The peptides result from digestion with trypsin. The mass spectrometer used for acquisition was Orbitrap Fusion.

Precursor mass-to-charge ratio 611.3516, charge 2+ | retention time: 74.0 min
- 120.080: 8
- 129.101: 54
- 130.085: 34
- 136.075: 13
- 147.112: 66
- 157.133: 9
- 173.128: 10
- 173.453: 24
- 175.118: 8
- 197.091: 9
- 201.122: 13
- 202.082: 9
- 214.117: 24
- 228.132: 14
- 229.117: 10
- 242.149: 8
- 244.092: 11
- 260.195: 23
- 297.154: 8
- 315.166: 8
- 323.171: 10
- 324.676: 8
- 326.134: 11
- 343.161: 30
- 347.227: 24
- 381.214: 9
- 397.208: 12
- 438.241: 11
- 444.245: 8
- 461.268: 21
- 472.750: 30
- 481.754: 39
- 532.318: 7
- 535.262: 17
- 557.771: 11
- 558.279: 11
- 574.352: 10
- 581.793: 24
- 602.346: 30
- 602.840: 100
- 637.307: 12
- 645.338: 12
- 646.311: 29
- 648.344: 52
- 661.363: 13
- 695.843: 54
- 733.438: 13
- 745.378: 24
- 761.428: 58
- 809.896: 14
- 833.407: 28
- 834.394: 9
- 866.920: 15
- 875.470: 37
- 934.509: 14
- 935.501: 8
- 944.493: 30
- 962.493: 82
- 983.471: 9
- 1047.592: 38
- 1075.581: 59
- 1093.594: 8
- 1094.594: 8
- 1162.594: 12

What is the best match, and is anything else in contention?
- RYNTLLNSLK (prob. 0.99)

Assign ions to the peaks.
147.112 [y1] | 260.195 [y2] | 347.227 [y3] | 461.268 [y4] | 574.352 [y5] | 535.262 [b4] | 648.344 [b5] | 324.676 [b5^2] | 761.428 [b6] | 381.214 [b6^2] | 875.470 [b7] | 438.241 [b7^2] | 962.493 [b8] | 481.754 [b8^2] | 1075.581 [b9] | 129.101 [y1-H2O] | 130.085 [y1-NH3] | 444.245 [y4-NH3] | 1047.592 [y9-H2O] | 944.493 [b8-H2O] | 472.750 [b8-H2O^2] | 934.509 [a8] | 602.346 [precursor-H2O^2] | 602.840 [precursor-NH3^2] | 173.128 [internal SL-CO] | 201.122 [internal SL] | 202.082 [internal NS] | 228.132 [internal LN] | 297.154 [internal LNS-H2O] | 315.166 [internal LNS] | 136.075 [imm Y]
Another precursor seems to contribute: VNEVVESLEGDEKTGAR (3+, m/z 611.31): 175.118 [y1] | 214.117 [b2] | 343.161 [b3] | 532.318 [y5] | 661.363 [y6] | 833.407 [y8]